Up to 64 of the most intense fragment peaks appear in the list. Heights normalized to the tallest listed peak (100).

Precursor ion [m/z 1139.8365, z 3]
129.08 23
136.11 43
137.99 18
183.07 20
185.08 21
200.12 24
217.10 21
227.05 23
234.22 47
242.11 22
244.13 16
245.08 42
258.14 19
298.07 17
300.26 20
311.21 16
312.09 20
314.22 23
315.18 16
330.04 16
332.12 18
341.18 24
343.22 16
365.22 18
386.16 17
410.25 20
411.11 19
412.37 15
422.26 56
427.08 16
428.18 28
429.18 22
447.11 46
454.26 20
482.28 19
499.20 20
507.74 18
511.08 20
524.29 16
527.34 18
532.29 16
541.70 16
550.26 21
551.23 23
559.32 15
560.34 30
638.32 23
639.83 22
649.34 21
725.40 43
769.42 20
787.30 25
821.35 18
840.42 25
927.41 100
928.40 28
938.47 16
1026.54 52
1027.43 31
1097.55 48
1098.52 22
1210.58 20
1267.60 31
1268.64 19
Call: DESDLQVSPQDGTLS(ph)AVAQEGLAVSDSSEGMSK
ID confidence: tentative
Next best: DESDLQVSPQDGT(ph)LSAVAQEGLAVSDSSEGMSK [doubtful]; DESDLQVS(ph)PQDGTLSAVAQEGLAVSDSSEGMSK [doubtful]
The doubt is over which residue is modified.
Protein's organism: Mus musculus
Neutral mass: 3416.488 Da
Labelled peaks for the leading candidate:
129.08 23 ?
136.11 43 ?
137.99 18 ?
183.07 20 ?
185.08 21 ?
200.12 24 ?
217.10 21 a2
227.05 23 b2-H2O
234.22 47 y2
242.11 22 ?
244.13 16 ?
245.08 42 b2
258.14 19 ?
298.07 17 ?
300.26 20 ?
311.21 16 ?
312.09 20 ?
314.22 23 b3-H2O
315.18 16 ?
330.04 16 ?
332.12 18 b3
341.18 24 ?
343.22 16 ?
365.22 18 y3
386.16 17 ?
410.25 20 ?
411.11 19 ?
412.37 15 ?
422.26 56 y4
427.08 16 ?
428.18 28 ?
429.18 22 ?
447.11 46 b4
454.26 20 ?
482.28 19 ?
499.20 20 ?
507.74 18 ?
511.08 20 ?
524.29 16 ?
527.34 18 ?
532.29 16 a5
541.70 16 ?
550.26 21 ?
551.23 23 y5
559.32 15 ?
560.34 30 b5
638.32 23 y6
639.83 22 ?
649.34 21 ?
725.40 43 y7
769.42 20 b7-H2O
787.30 25 b7
821.35 18 ?
840.42 25 y8
927.41 100 y9
928.40 28 y9+i
938.47 16 b18-H2O²⁺
1026.54 52 y10
1027.43 31 y10+i
1097.55 48 y11
1098.52 22 y11+i
1210.58 20 y12
1267.60 31 y13
1268.64 19 y13+i

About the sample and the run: Derived from Mus musculus. Measurements were performed with Orbitrap Fusion Lumos as the instrument. The fragment scans are low resolution (about ±0.5 m/z).